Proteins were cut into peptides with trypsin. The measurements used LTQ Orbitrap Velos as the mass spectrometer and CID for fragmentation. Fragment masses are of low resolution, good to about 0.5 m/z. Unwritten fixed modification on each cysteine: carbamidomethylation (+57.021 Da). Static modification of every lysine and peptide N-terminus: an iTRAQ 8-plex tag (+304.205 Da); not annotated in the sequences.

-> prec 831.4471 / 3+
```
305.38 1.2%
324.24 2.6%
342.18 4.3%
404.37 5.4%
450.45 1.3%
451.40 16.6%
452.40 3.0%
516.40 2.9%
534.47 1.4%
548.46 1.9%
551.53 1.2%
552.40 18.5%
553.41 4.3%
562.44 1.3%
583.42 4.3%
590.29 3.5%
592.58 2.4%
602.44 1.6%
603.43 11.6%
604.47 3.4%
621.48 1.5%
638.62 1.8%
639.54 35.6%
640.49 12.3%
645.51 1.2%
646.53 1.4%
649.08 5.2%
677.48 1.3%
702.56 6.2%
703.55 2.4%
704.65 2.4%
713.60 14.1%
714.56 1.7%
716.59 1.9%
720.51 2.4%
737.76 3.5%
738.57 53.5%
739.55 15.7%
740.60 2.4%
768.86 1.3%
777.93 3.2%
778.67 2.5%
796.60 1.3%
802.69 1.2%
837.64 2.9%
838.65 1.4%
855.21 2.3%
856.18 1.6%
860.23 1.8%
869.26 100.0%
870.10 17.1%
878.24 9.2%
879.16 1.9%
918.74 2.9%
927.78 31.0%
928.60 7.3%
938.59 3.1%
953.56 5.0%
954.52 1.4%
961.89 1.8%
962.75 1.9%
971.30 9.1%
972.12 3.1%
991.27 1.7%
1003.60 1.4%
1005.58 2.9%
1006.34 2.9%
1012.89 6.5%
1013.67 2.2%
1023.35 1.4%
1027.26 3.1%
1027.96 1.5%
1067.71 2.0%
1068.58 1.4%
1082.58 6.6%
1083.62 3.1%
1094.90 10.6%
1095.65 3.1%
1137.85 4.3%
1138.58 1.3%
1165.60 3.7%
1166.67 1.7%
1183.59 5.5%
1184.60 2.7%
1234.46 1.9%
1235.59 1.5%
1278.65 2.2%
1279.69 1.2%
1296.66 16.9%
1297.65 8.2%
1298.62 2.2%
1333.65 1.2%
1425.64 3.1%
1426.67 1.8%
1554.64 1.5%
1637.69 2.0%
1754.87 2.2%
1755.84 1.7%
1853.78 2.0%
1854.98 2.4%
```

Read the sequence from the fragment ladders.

For precursor m/z 831.4471 and charge 3+: neutral mass 2491.319 Da.

Reading the y ions from the C-terminus, with water plus a proton (19.018) as the start:
y1 451.40: +432.38 = K(+304.21)
y2 552.40: +101.00 = T
y3 639.54: +87.14 = S
y4 738.57: +99.03 = V
y5 837.64: +99.07 = V
y6 938.59: +100.95 = T
y7 1067.71: +129.12 = E
Last y -> MH+ (whole peptide): 1424.62 = an unread stretch

Starting from a proton (1.007), the b series reads from the N-terminus:
b1 404.37: +403.36 = V with the terminal +304.21
b ion 953.56: +549.19 = an unread stretch
b ion 1082.58: +129.02 = E
b ion 1183.59: +101.01 = T
b ion 1296.66: +113.07 = L/I
b ion 1425.64: +128.98 = E
b ion 1754.87: +329.23 = an unread stretch

That gives V<549.19>ETLEETVVSTK; these steps do not settle the rest. L = Leu or Ile.

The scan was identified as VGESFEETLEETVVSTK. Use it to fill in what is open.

GESFE accounts for the 549.19 gap (calc. 549.207).
Total: 2491.315 Da calculated, 2491.319 Da from the precursor.

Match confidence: 99%
Fragment matches:
* 451.40 = y(1)
* 552.40 = y(2)
* 639.54 = y(3)
* 738.57 = y(4)
* 837.64 = y(5)
* 938.59 = y(6)
* 1067.71 = y(7)
* 404.37 = b(1)
* 953.56 = b(6)
* 1082.58 = b(7)
* 1183.59 = b(8)
* 592.58 = b(8)(2+)
* 1296.66 = b(9)
* 649.08 = b(9)(2+)
* 1425.64 = b(10)
* 713.60 = b(10)(2+)
* 777.93 = b(11)(2+)
* 1754.87 = b(13)
* 878.24 = b(13)(2+)
* 927.78 = b(14)(2+)
* 971.30 = b(15)(2+)
* 720.51 = y(4)-H2O
* 1165.60 = b(8)-H2O
* 583.42 = b(8)-H2O(2+)
* 1278.65 = b(9)-H2O
* 869.26 = b(13)-H2O(2+)
* 452.40 = y(1) iso1
* 553.41 = y(2) iso1
* 640.49 = y(3) iso1
* 739.55 = y(4) iso1
* 838.65 = y(5) iso1
* 954.52 = b(6) iso1
* 1068.58 = y(7) iso1
* 1083.62 = b(7) iso1
* 1166.67 = b(8)-H2O iso1
* 1184.60 = b(8) iso1
* 1279.69 = b(9)-H2O iso1
* 1297.65 = b(9) iso1
* 1426.67 = b(10) iso1
* 1755.84 = b(13) iso1